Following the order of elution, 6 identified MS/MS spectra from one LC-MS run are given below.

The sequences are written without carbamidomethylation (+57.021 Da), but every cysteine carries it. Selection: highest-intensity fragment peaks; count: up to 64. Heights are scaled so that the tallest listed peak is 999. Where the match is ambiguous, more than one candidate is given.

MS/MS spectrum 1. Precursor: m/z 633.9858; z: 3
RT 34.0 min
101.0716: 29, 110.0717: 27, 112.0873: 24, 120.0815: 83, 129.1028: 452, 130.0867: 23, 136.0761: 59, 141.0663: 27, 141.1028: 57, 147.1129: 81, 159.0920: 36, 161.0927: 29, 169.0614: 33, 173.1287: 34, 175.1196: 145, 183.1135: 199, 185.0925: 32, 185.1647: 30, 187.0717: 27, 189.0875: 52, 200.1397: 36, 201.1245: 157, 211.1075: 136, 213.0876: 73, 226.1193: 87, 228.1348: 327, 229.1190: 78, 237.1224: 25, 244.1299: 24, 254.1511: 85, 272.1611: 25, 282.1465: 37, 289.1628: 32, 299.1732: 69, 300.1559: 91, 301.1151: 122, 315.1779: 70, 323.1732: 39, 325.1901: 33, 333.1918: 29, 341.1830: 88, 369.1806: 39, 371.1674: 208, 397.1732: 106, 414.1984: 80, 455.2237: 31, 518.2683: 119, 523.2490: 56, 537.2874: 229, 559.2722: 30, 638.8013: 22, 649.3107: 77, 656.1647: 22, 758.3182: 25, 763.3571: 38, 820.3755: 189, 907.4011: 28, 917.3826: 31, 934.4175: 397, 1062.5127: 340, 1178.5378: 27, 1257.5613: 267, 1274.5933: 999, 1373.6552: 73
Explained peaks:
175.1196: y1 +R
289.1628: y2 +N
518.2683: y4 +TQ
649.3107: y5 +M
763.3571: y6 +N
820.3755: y7 +G
934.4175: y8 +N
1062.5127: y9 +K
1274.5933: y11 +PD
1373.6552: y12 +V
228.1348: b2 +LN
299.1732: b3 +A
414.1984: b4 +D
523.2490: y9-NH3++
1257.5613: y11-NH3
211.1075: b2-NH3
282.1465: b3-NH3
397.1732: b4-NH3
200.1397: a2
185.0925: int. PD-CO
187.0717: int. AD
201.1245: int. DI-CO
213.0876: int. PD
229.1190: int. DI
244.1299: int. DK
300.1559: int. ADI
301.1151: int. NAD
341.1830: int. PDK
455.2237: int. PDKN
101.0716: imm Q
112.0873: imm R-NH3
Proposed peptides:
  LNADIVPDKNGNMTQNR (0.99)
PTMs: none | Calculated monoisotopic mass: 1898.9269 Da | Mass error: +4.6 ppm

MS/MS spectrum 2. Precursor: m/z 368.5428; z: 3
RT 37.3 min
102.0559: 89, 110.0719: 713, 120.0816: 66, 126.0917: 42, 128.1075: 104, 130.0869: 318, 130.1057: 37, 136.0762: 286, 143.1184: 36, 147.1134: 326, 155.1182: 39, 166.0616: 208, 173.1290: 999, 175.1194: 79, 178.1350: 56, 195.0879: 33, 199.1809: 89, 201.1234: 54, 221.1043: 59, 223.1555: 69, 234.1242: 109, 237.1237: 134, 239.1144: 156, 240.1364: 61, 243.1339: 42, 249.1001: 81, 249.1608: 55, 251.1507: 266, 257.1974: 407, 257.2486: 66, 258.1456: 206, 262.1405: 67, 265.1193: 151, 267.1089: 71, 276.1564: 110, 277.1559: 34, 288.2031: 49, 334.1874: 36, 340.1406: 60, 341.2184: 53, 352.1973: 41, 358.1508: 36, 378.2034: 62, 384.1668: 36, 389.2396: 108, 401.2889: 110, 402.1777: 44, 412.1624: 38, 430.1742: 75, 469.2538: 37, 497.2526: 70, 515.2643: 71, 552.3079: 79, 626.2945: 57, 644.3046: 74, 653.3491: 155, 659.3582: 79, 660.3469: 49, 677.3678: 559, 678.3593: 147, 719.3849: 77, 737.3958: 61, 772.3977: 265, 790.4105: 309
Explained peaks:
147.1134: y1 +K
276.1564: y2 +E
389.2396: y3 +L
653.3491: y5 +TY
790.4105: y6 +H
201.1234: b2 +SL
552.3079: b5 +IHT
130.0869: y1-NH3
258.1456: y2-H2O
772.3977: y6-H2O
173.1290: a2
221.1043: int. HT-H2O
223.1555: int. IH-CO
237.1237: int. TY-CO
239.1144: int. HT
243.1339: int. LE
249.1608: int. YL-CO
251.1507: int. IH
265.1193: int. TY
277.1559: int. YL
334.1874: int. IHT-H2O
352.1973: int. IHT
378.2034: int. TYL
384.1668: int. HTY-H2O
402.1777: int. HTY
515.2643: int. IHTY
102.0559: imm E
110.0719: imm H
136.0762: imm Y
Proposed peptides:
  SLIHTYLEK (0.99)
PTMs: none | Calculated monoisotopic mass: 1102.6023 Da | Mass error: +3.9 ppm

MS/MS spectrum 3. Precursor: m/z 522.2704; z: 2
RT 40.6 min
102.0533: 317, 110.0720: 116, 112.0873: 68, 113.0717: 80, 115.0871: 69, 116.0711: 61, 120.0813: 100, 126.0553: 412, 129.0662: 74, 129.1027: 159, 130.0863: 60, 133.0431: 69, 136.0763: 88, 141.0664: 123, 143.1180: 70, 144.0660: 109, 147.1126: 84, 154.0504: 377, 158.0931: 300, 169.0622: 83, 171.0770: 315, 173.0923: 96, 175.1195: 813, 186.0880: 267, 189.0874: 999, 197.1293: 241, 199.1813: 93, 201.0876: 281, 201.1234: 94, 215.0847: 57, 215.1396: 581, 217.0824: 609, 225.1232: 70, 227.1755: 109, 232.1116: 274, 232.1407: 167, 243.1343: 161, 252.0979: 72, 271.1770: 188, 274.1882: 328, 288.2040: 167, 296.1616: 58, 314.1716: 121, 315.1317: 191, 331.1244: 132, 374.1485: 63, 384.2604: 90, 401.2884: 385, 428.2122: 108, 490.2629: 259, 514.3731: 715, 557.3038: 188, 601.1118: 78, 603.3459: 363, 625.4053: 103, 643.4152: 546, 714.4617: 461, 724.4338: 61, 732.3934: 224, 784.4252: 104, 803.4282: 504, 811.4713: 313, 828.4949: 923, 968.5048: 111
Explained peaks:
175.1195: y1 +R
232.1407: y2 +G
557.3038: y5 +PLD
784.4252: y7 +NL
374.1485: b3 +CVN
158.0931: y1-NH3
133.0431: a1
232.1116: a2
112.0873: imm R-NH3
Proposed peptides:
  CVNLPLDGR (0.90)
PTMs: only the fixed ones | Calculated monoisotopic mass: 1042.5230 Da | Mass error: +3.1 ppm

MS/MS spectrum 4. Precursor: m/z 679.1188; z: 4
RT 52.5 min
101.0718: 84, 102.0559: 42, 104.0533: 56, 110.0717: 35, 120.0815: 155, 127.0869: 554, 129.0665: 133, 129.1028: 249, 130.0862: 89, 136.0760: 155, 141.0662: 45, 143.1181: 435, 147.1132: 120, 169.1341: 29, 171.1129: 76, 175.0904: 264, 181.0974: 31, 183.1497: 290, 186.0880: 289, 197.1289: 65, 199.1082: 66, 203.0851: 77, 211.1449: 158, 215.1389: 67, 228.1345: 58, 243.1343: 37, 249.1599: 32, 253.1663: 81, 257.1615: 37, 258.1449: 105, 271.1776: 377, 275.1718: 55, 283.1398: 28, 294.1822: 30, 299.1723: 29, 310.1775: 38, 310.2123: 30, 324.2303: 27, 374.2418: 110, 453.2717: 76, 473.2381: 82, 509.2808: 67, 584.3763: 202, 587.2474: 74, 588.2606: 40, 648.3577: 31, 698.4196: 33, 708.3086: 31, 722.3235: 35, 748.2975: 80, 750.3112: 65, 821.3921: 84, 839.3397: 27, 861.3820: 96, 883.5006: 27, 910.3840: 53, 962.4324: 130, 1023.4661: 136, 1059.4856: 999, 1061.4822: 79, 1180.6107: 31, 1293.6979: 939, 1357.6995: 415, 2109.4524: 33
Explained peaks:
147.1132: y1 +K
275.1718: y2 +Q
374.2418: y3 +V
584.3763: y5 +PI
698.4196: y6 +N
883.5006: y8 +AN
203.0851: b2 +AM
839.3397: b8
910.3840: b9 +A
1023.4661: b10 +I
129.1028: y1-H2O
130.0862: y1-NH3
257.1615: y2-H2O
258.1449: y2-NH3
175.0904: a2
101.0718: imm Q
102.0559: imm E
104.0533: imm M
110.0717: imm H
Proposed peptides:
  AMGQENHAAIKPILEINANNPIVQK (0.90)
PTMs: none | Calculated monoisotopic mass: 2712.4381 Da | Mass error: +2.9 ppm
Probably mixed in: GAGIPTLCDYYK (2+, m/z 679.33): b2 129.0665, b3 186.0880, b4 299.1723, y2 310.1775, y3 473.2381, y5 748.2975, y6 861.3820, y7 962.4324, y8 1059.4856

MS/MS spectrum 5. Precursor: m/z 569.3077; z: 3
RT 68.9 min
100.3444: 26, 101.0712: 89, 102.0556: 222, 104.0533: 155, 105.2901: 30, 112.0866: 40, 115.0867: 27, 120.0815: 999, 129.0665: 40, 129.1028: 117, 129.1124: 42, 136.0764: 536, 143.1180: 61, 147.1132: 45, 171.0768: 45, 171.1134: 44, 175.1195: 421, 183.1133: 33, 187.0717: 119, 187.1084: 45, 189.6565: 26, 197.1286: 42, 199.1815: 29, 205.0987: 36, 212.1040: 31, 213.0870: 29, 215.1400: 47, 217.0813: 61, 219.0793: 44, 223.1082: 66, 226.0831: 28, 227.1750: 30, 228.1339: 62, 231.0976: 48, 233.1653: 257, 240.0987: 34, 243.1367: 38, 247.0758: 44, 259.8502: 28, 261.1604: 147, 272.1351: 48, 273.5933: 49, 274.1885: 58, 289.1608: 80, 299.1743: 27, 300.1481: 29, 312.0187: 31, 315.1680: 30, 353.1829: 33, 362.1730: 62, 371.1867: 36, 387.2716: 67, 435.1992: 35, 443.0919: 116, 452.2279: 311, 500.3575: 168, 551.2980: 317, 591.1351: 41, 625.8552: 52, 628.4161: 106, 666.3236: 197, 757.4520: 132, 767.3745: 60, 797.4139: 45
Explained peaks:
175.1195: y1 +R
274.1885: y2 +V
387.2716: y3 +L
500.3575: y4 +L
628.4161: y5 +Q
757.4520: y6 +E
228.1339: b2 +LN
315.1680: b3 +S
101.0712: imm Q
102.0556: imm E
112.0866: imm R-NH3
129.1124: imm R
136.0764: imm Y
Proposed peptides:
  LNSYQTEIEQLLVR (0.90)
PTMs: none | Calculated monoisotopic mass: 1704.9046 Da | Mass error: -2.0 ppm
Probably mixed in: LFVDMFGETDVYNR (3+, m/z 569.27): b2 261.1604, y2 289.1608, y3 452.2279, y4 551.2980, y5 666.3236, y6 767.3745

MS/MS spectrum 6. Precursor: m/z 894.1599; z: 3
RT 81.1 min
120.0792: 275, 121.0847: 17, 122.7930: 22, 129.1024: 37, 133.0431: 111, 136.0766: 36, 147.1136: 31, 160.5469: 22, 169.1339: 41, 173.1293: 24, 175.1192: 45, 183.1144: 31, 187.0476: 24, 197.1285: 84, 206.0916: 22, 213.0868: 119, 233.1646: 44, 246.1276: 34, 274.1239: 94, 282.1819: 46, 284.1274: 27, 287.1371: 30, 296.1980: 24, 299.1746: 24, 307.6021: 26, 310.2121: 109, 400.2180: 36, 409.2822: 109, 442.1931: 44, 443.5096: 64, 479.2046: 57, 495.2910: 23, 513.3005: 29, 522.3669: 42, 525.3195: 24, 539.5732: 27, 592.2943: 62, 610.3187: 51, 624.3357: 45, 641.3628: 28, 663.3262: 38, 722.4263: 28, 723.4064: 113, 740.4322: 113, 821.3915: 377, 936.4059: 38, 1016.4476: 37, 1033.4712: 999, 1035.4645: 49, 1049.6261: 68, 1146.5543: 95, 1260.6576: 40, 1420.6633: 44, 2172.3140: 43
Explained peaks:
175.1192: y1 +R
479.2046: y4 +GSC
592.2943: y5 +I
663.3262: y6 +A
821.3915: y8 +GT
936.4059: y9 +D
1033.4712: y10 +P
1146.5543: y11 +L
299.1746: b3 +LAN
400.2180: b4 +T
513.3005: b5 +L
641.3628: b6 +Q
740.4322: b7 +V
1049.6261: b10 +PVI
1016.4476: y10-NH3
495.2910: b5-H2O
624.3357: b6-NH3
722.4263: b7-H2O
723.4064: b7-NH3
169.1339: int. VP-CO
197.1285: int. VP
213.0868: int. PD
246.1276: int. IC-CO
274.1239: int. IC
287.1371: int. ANT
296.1980: int. VPV
310.2121: int. PVI
409.2822: int. VPVI
442.1931: int. PDGTA
522.3669: int. PVIVI
133.0431: imm C(cam)
Proposed peptides:
  LANTLQVPVIVICILPDGTAIGSCR (0.99)
PTMs: only the fixed ones | Calculated monoisotopic mass: 2679.4452 Da | Mass error: +4.7 ppm

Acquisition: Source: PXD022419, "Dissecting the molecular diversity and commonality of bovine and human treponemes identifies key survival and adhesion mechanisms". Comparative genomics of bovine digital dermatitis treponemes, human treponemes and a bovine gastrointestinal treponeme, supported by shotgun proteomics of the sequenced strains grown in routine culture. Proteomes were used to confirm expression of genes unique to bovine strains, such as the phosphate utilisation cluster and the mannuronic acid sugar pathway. Experimental condition: material: cell pellet. The peptides come from proteins digested with trypsin. Instrument: Q Exactive.